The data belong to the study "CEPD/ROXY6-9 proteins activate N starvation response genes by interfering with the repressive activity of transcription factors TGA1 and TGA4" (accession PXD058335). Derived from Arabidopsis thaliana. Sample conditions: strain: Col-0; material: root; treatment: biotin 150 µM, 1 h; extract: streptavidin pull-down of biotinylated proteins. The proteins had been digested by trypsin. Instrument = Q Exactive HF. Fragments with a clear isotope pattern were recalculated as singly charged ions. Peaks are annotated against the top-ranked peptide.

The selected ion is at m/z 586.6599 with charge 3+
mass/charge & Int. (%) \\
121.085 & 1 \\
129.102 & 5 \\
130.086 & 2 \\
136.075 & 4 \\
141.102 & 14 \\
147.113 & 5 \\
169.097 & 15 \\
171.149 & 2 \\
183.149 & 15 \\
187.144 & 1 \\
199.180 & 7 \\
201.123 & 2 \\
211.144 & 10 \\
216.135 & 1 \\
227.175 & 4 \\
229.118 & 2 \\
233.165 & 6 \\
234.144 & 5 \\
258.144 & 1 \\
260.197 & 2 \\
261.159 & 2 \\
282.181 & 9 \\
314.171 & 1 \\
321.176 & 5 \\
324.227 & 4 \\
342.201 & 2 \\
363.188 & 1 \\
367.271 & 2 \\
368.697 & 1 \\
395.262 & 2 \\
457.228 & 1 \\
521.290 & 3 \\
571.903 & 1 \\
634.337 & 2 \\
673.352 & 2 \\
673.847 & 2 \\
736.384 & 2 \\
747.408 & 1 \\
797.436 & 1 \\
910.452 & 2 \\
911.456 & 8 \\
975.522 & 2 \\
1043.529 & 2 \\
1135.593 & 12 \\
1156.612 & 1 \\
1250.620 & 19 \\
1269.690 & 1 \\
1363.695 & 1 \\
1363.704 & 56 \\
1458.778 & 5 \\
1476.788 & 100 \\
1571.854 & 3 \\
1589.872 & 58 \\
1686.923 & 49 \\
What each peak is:
129.102,y_1-18
130.086,y_1-17
141.102,a_2
147.113,y_1
169.097,b_2
183.149,int PI-28
199.180,int II-28
201.123,int LS
211.144,int PI
216.135,y_2-18
227.175,int II
229.118,int ID
234.144,y_2
282.181,b_3
321.176,y_3
324.227,int PII
342.201,int IID
367.271,a_4
395.262,b_4
521.290,y_5
673.352,y_12-18(2+)
673.847,y_12-17(2+)
1135.593,y_10
1250.620,y_11
1363.704,y_12
1458.778,y_13-18
1476.788,y_13
1571.854,y_14-18
1589.872,y_14
1686.923,y_15
Candidates:
* APIIIDLSREESLSSK [99%]
Calculated mass: 1756.9571 Da
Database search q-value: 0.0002